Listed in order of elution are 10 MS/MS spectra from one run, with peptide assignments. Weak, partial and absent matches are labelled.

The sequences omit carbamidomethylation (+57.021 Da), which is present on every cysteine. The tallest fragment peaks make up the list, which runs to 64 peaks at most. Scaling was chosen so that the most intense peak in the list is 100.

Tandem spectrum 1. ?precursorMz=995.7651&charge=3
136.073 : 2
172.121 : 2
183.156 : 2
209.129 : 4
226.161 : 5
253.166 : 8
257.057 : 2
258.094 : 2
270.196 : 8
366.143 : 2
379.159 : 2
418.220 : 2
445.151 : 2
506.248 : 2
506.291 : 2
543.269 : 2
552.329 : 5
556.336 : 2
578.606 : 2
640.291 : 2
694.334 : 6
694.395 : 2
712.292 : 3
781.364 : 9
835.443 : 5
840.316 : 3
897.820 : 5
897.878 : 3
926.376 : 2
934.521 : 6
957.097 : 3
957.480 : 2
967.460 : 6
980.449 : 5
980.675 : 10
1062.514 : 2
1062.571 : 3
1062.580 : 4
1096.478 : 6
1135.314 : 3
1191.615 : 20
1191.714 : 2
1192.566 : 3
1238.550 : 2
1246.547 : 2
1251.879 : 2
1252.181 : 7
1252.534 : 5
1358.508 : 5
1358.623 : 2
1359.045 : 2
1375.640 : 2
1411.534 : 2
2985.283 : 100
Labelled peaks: 253.166 b2-17, 270.196 b2, 418.220 b8^2, 506.248 y5, 552.329 b5, 640.291 internal PDAVQE, 694.334 y7, 781.364 y8, 835.443 b8, 840.316 y16-18^2, 934.521 b9, 1062.571 b10, 1096.478 y11, 1191.615 b11, 2985.283 parent
First choice: LRPGQPDAVQEPSTS[Phospho]DMEDASTSSSGQK
Match confidence: 40%
Not ruled out: LRPGQPDAVQEPS[Phospho]TSDMEDASTSSSGQK (30%); LRPGQPDAVQEPST[Phospho]SDMEDASTSSSGQK (15%)
Too few site-determining ions to place the modification firmly.

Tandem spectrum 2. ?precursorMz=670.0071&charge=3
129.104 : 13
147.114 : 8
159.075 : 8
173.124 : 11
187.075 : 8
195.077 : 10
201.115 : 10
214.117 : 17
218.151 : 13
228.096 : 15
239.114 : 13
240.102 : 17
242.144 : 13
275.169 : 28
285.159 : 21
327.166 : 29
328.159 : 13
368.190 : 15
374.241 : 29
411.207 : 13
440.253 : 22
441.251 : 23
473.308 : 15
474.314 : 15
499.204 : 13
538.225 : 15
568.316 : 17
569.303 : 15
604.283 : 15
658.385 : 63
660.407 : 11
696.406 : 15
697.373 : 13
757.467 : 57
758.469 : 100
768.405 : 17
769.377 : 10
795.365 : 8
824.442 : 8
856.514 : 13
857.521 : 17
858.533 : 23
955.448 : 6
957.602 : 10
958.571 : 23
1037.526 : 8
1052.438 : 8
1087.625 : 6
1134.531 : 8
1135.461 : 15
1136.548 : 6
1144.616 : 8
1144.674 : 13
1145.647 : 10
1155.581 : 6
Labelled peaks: 147.114 y1, 159.075 b2, 218.151 y2, 228.096 b3-98, 275.169 y3, 327.166 b4-98, 328.159 internal QQA, 374.241 y4, 440.253 b5-98, 473.308 y5, 538.225 b5, 568.316 b6-98, 658.385 y7, 757.467 y8, 824.442 b9-98, 856.514 y9, 1135.461 b11-17
First choice: TGS[Phospho]VLQQAGETVVNAVVGAK
Match confidence: 95%
Not ruled out: T[Phospho]GSVLQQAGETVVNAVVGAK (5%)
Too few site-determining ions to place the modification firmly.

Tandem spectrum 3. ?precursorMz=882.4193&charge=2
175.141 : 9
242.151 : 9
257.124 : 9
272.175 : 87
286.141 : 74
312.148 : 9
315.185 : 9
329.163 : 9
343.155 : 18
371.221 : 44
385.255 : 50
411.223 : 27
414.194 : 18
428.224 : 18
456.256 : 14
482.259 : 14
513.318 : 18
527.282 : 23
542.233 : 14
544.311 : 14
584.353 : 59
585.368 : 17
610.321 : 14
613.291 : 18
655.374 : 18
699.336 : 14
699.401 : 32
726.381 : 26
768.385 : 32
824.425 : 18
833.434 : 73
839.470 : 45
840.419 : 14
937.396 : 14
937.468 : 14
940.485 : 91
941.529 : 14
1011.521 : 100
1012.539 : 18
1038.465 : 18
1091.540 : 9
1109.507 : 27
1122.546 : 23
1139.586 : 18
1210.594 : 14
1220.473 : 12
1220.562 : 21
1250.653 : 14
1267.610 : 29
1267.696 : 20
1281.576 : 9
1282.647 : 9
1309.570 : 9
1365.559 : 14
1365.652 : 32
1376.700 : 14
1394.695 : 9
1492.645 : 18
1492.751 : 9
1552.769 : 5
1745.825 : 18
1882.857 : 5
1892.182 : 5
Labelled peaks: 242.151 internal QL, 257.124 internal GAQ, 272.175 y2, 286.141 b3, 385.255 y3, 513.318 y4, 527.282 b6, 584.353 y5, 726.381 b8, 768.385 y7-98, 833.434 parent-98^2, 937.396 y8, 940.485 y9-98, 1011.521 y10-98, 1038.465 y9, 1109.507 y10, 1139.586 y11-98, 1210.594 y12-98, 1394.695 b15-98, 1492.645 b15, 1552.769 y16-98
First choice: LGDIGAQATAS[Phospho]DAQLPR
Match confidence: 85%
Not ruled out: LGDIGAQAT[Phospho]ASDAQLPR (15%)
Too few site-determining ions to place the modification firmly.

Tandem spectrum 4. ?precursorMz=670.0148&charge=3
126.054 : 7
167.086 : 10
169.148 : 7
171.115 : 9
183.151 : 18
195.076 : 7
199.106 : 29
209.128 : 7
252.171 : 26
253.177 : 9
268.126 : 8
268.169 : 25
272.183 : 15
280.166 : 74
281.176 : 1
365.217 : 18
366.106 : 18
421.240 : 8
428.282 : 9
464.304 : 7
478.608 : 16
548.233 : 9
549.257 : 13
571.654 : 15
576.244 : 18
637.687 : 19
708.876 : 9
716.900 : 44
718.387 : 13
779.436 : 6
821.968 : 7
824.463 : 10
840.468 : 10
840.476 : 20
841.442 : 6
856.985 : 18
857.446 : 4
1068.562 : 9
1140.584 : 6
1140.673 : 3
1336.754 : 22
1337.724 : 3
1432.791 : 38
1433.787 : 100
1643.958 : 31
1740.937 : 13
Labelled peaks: 171.115 a2, 199.106 b2, 268.126 b3-98, 365.217 internal PPVA, 366.106 b3, 576.244 b5, 716.900 y13^2, 821.968 y15^2, 840.468 y7, 1432.791 y13
First choice: TPS[Phospho]PIPPVAVESPVERPR
Match confidence: 85%
Not ruled out: T[Phospho]PSPIPPVAVESPVERPR (5%)
Too few site-determining ions to place the modification firmly.

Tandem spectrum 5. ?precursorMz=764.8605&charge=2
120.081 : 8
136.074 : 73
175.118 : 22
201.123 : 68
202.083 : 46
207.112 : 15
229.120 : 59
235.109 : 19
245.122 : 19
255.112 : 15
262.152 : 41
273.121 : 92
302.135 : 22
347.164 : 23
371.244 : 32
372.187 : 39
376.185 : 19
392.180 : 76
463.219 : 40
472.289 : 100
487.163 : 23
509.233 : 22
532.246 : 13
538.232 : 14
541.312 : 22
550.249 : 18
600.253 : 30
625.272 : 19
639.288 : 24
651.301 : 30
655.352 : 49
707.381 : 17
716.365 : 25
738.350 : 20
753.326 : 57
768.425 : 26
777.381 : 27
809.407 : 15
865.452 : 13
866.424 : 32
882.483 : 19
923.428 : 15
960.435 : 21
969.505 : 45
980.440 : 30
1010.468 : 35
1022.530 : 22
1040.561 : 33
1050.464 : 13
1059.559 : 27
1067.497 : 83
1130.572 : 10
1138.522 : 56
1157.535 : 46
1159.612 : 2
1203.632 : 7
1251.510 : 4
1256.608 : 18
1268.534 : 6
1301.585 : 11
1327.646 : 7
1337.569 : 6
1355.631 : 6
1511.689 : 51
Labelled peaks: 120.081 Imm-F, 175.118 y1, 202.083 b2, 245.122 a3, 255.112 b3-18, 273.121 b3, 371.244 y3, 372.187 b4, 538.232 y4, 625.272 y5, 738.350 y6, 809.407 y7, 923.428 y8, 1010.468 y9, 1059.559 y10-98, 1157.535 y10, 1256.608 y11, 1327.646 y12, 1337.569 b13-17
First choice: NSAVFSNALSS[Phospho]PVR
Match confidence: 90%
Not ruled out: NSAVFSNALS[Phospho]SPVR (10%)
Too few site-determining ions to place the modification firmly.

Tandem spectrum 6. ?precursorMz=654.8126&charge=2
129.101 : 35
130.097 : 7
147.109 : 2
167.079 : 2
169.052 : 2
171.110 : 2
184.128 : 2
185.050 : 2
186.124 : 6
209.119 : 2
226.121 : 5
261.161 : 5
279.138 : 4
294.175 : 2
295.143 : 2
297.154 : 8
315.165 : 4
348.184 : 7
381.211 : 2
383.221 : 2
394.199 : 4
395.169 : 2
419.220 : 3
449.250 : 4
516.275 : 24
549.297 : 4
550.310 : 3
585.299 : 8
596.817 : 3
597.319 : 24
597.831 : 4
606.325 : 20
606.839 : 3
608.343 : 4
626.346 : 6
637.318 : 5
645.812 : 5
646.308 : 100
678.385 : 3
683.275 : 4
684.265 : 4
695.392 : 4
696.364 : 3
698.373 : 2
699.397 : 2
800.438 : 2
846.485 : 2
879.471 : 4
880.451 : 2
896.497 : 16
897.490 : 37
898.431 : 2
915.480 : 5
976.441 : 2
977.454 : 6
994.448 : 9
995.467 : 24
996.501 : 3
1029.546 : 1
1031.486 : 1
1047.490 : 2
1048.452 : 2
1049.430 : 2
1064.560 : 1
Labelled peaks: 129.101 y1-18, 147.109 y1, 186.124 internal GK, 261.161 y2, 297.154 b3-18, 315.165 b3, 348.184 y3, 394.199 b4-18, 419.220 y4, 516.275 y5, 585.299 y6-98, 608.343 b6-18, 626.346 b6, 645.812 parent-18^2, 646.308 parent-17^2, 683.275 y6, 698.373 y7-98, 896.497 y9-98, 976.441 y9-18, 994.448 y9, 1048.452 b10
First choice: EGKPTIS[Phospho]PASNK
Match confidence: 99%

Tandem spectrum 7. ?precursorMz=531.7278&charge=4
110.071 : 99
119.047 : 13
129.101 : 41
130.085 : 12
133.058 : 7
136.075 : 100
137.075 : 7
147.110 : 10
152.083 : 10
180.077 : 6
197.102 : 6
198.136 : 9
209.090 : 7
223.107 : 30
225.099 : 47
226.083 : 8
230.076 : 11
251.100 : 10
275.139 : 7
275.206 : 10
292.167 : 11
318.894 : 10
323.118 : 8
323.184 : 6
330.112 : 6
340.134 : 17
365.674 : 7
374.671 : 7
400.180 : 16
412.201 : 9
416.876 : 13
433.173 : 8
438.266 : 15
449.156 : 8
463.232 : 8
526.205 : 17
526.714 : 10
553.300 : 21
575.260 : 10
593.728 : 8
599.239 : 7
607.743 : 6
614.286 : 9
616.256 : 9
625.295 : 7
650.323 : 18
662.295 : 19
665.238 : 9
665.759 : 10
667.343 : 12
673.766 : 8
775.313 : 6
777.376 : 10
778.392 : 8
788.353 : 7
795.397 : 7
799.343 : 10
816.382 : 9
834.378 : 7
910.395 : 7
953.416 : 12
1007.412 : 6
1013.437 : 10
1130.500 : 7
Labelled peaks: 110.071 Imm-H, 129.101 y1-18, 130.085 y1-17, 136.075 Imm-Y, 147.110 y1, 197.102 a2, 225.099 b2, 230.076 internal ND, 275.206 y2, 292.167 internal YK, 365.674 b6^2, 400.180 b7-98^2, 433.173 internal PGYD, 438.266 y3, 526.205 b9^2, 553.300 y4, 607.743 b10^2, 614.286 y10^2, 616.256 b11-98^2, 650.323 y5-17, 665.238 b11^2, 667.343 y5, 777.376 y6-18, 795.397 y6, 799.343 b7-98, 953.416 b9-98, 1130.500 y9
First choice: HSYGERS[Phospho]PGYDQNDYKK
Match confidence: 98%

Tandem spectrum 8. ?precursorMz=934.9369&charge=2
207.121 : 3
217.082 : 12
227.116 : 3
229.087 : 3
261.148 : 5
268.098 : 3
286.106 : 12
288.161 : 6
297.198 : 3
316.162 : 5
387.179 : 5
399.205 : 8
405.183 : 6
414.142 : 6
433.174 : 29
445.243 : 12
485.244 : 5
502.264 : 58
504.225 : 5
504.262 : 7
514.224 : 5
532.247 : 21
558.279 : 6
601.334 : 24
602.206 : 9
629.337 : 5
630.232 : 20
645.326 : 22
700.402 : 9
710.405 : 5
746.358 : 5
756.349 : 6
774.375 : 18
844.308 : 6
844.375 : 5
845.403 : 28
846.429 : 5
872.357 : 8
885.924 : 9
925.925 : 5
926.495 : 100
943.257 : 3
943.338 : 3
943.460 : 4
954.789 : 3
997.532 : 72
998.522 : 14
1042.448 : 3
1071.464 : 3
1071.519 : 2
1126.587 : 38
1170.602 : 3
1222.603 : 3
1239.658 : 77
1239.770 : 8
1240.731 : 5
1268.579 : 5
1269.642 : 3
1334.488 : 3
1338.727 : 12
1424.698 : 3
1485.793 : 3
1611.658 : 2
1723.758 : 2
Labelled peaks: 217.082 b2, 286.106 b3-98, 414.142 internal S[Phospho]FV, 433.174 b4-98, 445.243 y4, 485.244 y5-17, 502.264 y5, 532.247 b5-98, 601.334 y6, 645.326 b6-98, 700.402 y7, 774.375 b7-98, 845.403 b8-98, 872.357 b7, 925.925 parent-18^2, 926.495 y9, 997.532 y10, 1071.519 b10-98, 1126.587 y11, 1239.658 y12, 1269.642 b12-98, 1338.727 y13, 1485.793 y14
First choice: SES[Phospho]FVLEAPEVVGPSNK
Match confidence: 90%
Not ruled out: S[Phospho]ESFVLEAPEVVGPSNK (10%)
Too few site-determining ions to place the modification firmly.

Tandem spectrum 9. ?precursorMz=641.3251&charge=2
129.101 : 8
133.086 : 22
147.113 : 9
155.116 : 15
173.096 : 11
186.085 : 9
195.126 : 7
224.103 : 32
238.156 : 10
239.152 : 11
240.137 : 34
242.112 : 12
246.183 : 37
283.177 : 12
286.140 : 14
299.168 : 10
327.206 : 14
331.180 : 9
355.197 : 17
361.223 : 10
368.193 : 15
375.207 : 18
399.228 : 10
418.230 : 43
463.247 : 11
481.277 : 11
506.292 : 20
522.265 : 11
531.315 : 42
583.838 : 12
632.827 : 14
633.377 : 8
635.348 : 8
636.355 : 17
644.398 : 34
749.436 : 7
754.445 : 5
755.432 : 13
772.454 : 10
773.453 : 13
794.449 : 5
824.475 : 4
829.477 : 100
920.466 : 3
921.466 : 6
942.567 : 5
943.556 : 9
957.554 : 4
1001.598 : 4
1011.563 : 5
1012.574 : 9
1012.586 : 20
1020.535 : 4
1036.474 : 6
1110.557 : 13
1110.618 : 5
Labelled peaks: 129.101 y1-18, 147.113 y1, 242.112 b3-98, 246.183 y2, 286.140 internal LGD, 355.197 b4-98, 399.228 internal ILGD, 418.230 y4, 506.292 y10-98^2, 531.315 y5, 644.398 y6, 754.445 y7-18, 755.432 y7-17, 772.454 y7, 829.477 y8, 942.567 y9, 1036.474 b10
First choice: ATS[Phospho]IGQILGDVK
Match confidence: 90%
Not ruled out: AT[Phospho]SIGQILGDVK (10%)
Too few site-determining ions to place the modification firmly.

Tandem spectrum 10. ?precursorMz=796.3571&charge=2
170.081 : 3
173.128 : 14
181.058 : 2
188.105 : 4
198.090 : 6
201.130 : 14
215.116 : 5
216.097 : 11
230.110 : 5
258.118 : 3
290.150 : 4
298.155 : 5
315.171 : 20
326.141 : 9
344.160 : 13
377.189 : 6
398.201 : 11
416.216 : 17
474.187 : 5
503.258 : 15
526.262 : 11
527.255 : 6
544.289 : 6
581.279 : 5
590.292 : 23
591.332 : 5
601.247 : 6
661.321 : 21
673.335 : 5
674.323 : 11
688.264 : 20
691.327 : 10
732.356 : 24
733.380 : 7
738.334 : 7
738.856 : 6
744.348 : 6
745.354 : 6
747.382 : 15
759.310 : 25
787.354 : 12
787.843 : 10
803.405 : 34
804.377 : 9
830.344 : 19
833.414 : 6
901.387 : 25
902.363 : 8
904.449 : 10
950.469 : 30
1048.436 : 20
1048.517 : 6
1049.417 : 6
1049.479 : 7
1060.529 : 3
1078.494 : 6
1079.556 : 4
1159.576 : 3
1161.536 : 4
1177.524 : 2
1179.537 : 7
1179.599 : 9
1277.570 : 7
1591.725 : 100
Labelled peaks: 173.128 a2, 188.105 internal NT-28, 198.090 internal NT-18, 216.097 internal NT, 290.150 internal FAA, 315.171 b3, 344.160 internal NTQ, 398.201 b4-18, 416.216 b4, 503.258 y5-98, 526.262 b5-18, 527.255 b5-17, 590.292 y6-98, 661.321 y7-98, 673.335 b6-18, 674.323 b6-17, 688.264 y6, 732.356 y8-98, 745.354 b7-17, 747.382 parent-98^2, 759.310 y7, 787.354 parent-18^2, 787.843 parent-17^2, 803.405 y9-98, 830.344 y8, 833.414 b8, 901.387 y9, 904.449 b9, 950.469 y10-98, 1048.436 y10, 1161.536 b12-98, 1277.570 y12, 1591.725 parent
First choice: SLNTQFAAASS[Phospho]TASR
Match confidence: 55%
Not ruled out: SLNTQFAAASST[Phospho]ASR (40%)
Too few site-determining ions to place the modification firmly.

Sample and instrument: The study asks how abscisic acid signalling through protein phosphorylation changes during after-ripening, when barley seed dormancy is lost. Phosphoproteomes of embryos from barley grains were compared. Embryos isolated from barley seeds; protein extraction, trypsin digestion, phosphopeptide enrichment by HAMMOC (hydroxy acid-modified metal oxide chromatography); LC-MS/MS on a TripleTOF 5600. Cleaved with trypsin. Instrument for these spectra: TripleTOF 5600.